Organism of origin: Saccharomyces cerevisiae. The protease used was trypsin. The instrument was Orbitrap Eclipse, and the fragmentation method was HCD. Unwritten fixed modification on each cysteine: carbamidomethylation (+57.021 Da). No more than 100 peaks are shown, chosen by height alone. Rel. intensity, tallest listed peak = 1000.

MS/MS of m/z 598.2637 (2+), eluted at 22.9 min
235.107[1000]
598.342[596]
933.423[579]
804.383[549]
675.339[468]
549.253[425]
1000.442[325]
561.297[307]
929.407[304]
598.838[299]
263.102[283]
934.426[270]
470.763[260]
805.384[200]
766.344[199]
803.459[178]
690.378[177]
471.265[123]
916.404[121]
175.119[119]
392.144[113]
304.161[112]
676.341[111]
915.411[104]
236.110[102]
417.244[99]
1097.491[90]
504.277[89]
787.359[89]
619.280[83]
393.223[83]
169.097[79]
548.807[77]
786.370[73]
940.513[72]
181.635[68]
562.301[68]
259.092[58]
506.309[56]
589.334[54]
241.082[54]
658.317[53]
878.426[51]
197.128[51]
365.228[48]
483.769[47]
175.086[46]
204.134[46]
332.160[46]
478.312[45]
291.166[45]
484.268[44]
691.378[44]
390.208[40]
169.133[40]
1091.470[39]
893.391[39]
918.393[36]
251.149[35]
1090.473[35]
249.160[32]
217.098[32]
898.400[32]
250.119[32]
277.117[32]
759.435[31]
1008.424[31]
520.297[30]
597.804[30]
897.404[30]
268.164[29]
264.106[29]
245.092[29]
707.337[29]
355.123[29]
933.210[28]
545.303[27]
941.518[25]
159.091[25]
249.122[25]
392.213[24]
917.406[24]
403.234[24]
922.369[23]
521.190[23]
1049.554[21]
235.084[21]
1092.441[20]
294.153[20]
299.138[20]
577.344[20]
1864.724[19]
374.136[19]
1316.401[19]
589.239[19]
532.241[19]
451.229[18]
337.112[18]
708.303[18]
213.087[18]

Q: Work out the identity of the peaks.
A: 175.119 -> y(1)+; 235.107 -> a(2)+; 236.110 -> a(2)+ isotope; 241.082 -> int EE-H2O; 245.092 -> b(2)-H2O+; 249.122 -> int FE-CO; 259.092 -> int EE; 263.102 -> b(2)+; 264.106 -> b(2)+ isotope; 277.117 -> int FE; 304.161 -> y(2)+; 374.136 -> b(3)-H2O+; 392.144 -> b(3)+; 417.244 -> y(3)+; 504.277 -> y(4)+; 521.190 -> b(4)+; 532.241 -> y(9)-NH3++; 561.297 -> y(5)+; 562.301 -> y(5)+ isotope; 658.317 -> y(6)-NH3+; 675.339 -> y(6)+; 676.341 -> y(6)+ isotope; 786.370 -> y(7)-H2O+; 787.359 -> y(7)-NH3+; 804.383 -> y(7)+; 805.384 -> y(7)+ isotope; 915.411 -> y(8)-H2O+; 916.404 -> y(8)-NH3+; 917.406 -> y(8)-NH3+ isotope; 933.423 -> y(8)+; 934.426 -> y(8)+ isotope

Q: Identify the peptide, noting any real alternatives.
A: DFEENGSLER
Confidence in the match: 0.99
Next best: -

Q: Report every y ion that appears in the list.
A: y1, y2, y3, y4, y5, y6, y7 and y8.